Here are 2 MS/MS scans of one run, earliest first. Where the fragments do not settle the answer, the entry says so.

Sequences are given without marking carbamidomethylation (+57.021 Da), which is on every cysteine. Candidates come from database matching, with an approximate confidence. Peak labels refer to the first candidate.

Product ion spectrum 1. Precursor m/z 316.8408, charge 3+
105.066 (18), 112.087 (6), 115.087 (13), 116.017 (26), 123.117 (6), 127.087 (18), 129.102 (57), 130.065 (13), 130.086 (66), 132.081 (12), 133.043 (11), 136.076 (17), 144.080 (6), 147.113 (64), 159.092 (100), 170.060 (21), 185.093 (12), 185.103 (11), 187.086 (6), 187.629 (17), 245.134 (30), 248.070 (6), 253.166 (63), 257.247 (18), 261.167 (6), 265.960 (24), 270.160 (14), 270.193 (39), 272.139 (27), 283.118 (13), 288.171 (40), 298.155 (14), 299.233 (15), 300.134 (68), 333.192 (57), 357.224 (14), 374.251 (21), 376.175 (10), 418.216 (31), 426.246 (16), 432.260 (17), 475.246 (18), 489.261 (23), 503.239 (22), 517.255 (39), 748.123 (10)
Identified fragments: 112.09 (imm. R-NH3) | 127.09 (b2-NH3(2+)) | 129.10 (y1-H2O) | 130.09 (y1-NH3) | 133.04 (imm. C(cam)) | 147.11 (y1) | 159.09 (imm. W) | 248.07 (SC internal) | 253.17 (b2-NH3) | 270.19 (b2) | 333.19 (y2) | 357.22 (b3) | 418.22 (y6(2+)) | 432.26 (y3) | 489.26 (a4) | 503.24 (RSCV internal) | 517.26 (b4)
Match: LRSCVWK (0.95)

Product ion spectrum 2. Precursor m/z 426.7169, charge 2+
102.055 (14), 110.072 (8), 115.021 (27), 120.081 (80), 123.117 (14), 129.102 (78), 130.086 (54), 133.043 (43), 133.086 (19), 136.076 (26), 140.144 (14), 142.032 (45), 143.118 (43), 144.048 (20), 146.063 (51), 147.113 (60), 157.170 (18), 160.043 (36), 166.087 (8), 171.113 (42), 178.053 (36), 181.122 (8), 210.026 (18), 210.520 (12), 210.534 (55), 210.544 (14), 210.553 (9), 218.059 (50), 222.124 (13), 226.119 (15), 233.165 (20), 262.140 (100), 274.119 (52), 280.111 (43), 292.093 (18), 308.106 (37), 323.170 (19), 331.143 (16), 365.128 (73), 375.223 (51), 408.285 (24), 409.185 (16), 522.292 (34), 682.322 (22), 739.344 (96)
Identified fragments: 120.08 (imm. F) | 129.10 (y1-H2O) | 130.09 (y1-NH3) | 133.04 (imm. C(cam)) | 143.12 (a2) | 147.11 (y1) | 171.11 (b2) | 262.14 (y2) | 331.14 (b3) | 365.13 (GCF internal) | 375.22 (y3) | 522.29 (y4) | 682.32 (y5) | 739.34 (y6)
Match: LGCFIDK (0.50); LGCFLDK (0.50)
I/L variants: identical fragment masses.

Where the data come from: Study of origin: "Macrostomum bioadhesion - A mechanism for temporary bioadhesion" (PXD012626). Source species: Macrostomum lignano. Peptides were produced with trypsin as the protease. Peptides were fragmented with HCD and the spectra were recorded on Q Exactive.